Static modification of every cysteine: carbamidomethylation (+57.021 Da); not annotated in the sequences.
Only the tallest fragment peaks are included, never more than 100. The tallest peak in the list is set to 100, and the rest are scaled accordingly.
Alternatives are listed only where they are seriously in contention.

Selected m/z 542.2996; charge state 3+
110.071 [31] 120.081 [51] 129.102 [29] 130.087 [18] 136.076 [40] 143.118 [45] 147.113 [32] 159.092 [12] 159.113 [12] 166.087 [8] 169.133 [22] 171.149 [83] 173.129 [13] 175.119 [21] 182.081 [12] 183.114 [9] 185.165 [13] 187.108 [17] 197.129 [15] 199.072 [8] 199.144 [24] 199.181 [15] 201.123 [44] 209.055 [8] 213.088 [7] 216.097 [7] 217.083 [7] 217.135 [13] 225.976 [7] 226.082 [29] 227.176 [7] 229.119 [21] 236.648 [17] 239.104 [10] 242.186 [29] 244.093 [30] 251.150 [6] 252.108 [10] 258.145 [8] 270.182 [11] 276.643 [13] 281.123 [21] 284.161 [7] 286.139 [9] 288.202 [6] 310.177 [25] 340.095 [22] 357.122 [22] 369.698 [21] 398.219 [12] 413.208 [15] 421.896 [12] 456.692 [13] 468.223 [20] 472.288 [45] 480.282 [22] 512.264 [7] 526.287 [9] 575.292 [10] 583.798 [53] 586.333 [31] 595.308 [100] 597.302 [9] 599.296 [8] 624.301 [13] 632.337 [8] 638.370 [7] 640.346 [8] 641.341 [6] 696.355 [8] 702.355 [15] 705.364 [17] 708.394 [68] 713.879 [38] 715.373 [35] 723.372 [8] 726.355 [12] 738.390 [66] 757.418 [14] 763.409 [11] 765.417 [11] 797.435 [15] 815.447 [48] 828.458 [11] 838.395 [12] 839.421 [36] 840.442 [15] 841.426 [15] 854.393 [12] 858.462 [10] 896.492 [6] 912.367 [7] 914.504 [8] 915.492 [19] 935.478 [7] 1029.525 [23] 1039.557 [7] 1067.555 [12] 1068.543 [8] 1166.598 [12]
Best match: VVFLHNSLENPSIR
Assignment confidence: firm
Close rivals: none found
Molecular formula: C73H117N21O21
Precursor mass error: +2.3 ppm
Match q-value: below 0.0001
Order not fixed by the main ion series: P11-S12
Fragment assignments: 175.119: y1+ | 288.202: y2+ | 472.288: y4+ | 236.648: y4++ | 586.333: y5+ | 715.373: y6+ | 828.458: y7+ | 915.492: y8+ | 1029.525: y9+ | 1166.598: y10+ | 583.798: y10++ | 640.346: y11++ | 713.879: y12++ | 763.409: y13++ | 199.144: b2+ | 797.435: b7+ | 1039.557: b9+ | 575.292: y10-NH3++ | 705.364: y12-NH3++ | 171.149: a2+ | 398.219: int. FLH | 512.264: int. FLHN | 110.071: immonium H | 120.081: immonium F

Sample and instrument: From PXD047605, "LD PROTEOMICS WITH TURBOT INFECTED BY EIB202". The sample was obtained from Scophthalmus maximus. The sample: material: liver lipid droplets; time: 48 hours post-injection; treatment: PBS injection (control). Digestion protease: trypsin. The fragmentation method was HCD, and the measurements were made on Q Exactive HF.